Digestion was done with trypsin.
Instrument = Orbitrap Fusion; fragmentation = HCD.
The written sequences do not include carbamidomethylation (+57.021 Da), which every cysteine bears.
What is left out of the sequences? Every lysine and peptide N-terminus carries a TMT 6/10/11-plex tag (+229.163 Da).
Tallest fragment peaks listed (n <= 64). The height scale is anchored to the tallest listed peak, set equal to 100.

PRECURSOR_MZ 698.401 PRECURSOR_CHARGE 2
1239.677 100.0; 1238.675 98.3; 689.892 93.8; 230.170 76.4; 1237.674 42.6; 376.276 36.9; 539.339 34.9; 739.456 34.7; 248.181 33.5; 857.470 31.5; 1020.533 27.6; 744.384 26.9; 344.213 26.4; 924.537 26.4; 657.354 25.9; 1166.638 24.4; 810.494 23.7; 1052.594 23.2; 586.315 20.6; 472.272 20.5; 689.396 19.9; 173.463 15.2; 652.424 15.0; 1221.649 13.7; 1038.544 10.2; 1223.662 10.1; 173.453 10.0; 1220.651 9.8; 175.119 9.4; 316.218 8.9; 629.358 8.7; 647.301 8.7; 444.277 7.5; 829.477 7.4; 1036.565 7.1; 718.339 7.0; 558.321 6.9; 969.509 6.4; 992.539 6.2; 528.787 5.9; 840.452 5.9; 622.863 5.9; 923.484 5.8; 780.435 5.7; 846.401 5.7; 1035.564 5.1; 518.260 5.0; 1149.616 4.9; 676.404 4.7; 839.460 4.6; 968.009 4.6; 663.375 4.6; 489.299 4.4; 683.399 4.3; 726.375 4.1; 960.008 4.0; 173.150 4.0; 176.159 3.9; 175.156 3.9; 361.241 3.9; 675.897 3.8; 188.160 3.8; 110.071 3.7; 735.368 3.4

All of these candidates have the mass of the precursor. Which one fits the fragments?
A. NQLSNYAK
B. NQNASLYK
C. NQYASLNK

Choice B, NQNASLYK. Ion matches (b and y): 6 for A, 14 for B and 6 for C.

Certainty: high, 99%
Fragment matches: 689.89 precursor-NH3 2+, 230.17 tag ion, 376.28 y1, 539.34 y2, 739.46 y4, 857.47 b6, 1020.53 b7, 744.38 b5, 344.21 b1, 924.54 y6, 657.35 b4, 810.49 y5, 1052.59 y7, 586.32 b3, 472.27 b2, 689.40 precursor-H2O 2+, 652.42 y3, 316.22 a1, 629.36 a4, 444.28 a2, 829.48 a6, 558.32 a3, 992.54 a7, 1035.56 y7-NH3, 839.46 b6-H2O, 726.38 b5-H2O